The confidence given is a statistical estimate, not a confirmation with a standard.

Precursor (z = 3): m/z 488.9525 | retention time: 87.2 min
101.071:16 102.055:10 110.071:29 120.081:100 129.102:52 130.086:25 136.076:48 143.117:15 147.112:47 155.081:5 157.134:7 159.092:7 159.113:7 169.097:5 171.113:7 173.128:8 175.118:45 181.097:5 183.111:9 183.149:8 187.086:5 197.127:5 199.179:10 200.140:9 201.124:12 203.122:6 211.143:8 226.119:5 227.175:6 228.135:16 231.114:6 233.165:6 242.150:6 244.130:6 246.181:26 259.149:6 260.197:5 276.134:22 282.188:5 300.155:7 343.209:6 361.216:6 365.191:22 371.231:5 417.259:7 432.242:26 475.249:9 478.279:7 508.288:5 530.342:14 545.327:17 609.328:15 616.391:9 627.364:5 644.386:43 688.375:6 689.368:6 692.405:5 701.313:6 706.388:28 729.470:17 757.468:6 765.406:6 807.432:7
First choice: LNHLLTDILADVK
Assignment confidence: 0.99
PTMs: none | Molecular formula: C66H113N17O20 | Calculated monoisotopic mass: 1463.8348 Da | Mass error: +0.6 ppm | Backbone bonds with an ion: 9 of 12 | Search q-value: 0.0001 | From protein: HAUS augmin-like complex subunit 3 (HAUS3, Q68CZ6) | Protein positions: 542-554 | Species: Homo sapiens | Neutral mass: 1463.836 Da
Ion assignments:
101.071 16 ?
102.055 10 ?
110.071 29 immonium H
120.081 100 ?
129.102 52 y1-H2O
130.086 25 y1-NH3
136.076 48 ?
143.117 15 ?
147.112 47 y1
155.081 5 ?
157.134 7 ?
159.092 7 ?
159.113 7 ?
169.097 5 ?
171.113 7 ?
173.128 8 ?
175.118 45 ?
181.097 5 ?
183.111 9 ?
183.149 8 ?
187.086 5 ?
197.127 5 ?
199.179 10 ?
200.140 9 a2
201.124 12 ?
203.122 6 ?
211.143 8 ?
226.119 5 ?
227.175 6 ?
228.135 16 b2
231.114 6 ?
233.165 6 ?
242.150 6 ?
244.130 6 ?
246.181 26 y2
259.149 6 ?
260.197 5 ?
276.134 22 ?
282.188 5 ?
300.155 7 internal LAD
343.209 6 ?
361.216 6 ?
365.191 22 b3
371.231 5 ?
417.259 7 ?
432.242 26 y4
475.249 9 ?
478.279 7 b4
508.288 5 ?
530.342 14 ?
545.327 17 y5
609.328 15 ?
616.391 9 ?
627.364 5 ?
644.386 43 ?
688.375 6 ?
689.368 6 ?
692.405 5 b6
701.313 6 ?
706.388 28 ?
729.470 17 ?
757.468 6 ?
765.406 6 ?
807.432 7 b7

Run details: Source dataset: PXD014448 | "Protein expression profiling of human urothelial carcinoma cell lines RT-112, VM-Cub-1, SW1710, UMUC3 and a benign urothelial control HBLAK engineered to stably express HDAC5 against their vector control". The sample is from Homo sapiens. The sample: strain: VM-CUB-1; material: cultured cells; genotype: HDAC5 overexpression (lentiviral); health: urothelial carcinoma; medium: DMEM GlutaMAX with 10% fetal calf serum. Digested with trypsin. Spectra from Q Exactive, fragmentation method HCD.